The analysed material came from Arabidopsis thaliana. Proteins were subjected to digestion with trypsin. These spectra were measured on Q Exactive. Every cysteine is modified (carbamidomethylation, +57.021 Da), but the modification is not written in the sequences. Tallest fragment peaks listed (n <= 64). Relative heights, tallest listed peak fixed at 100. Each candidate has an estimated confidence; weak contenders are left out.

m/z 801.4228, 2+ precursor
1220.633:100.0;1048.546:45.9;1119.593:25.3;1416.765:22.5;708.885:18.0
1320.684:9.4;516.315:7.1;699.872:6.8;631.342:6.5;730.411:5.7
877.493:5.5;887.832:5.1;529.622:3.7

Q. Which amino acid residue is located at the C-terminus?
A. Arginine, written R.

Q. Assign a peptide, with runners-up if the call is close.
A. NAPVTAGNFVDLVER 99%

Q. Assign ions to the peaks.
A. y4 at 516.315, y5 at 631.342, y6 at 730.411, y7 at 877.493, y9 at 1048.546, y10 at 1119.593, y11 at 1220.633, y13 at 1416.765, y13++ at 708.885, y13-H2O++ at 699.872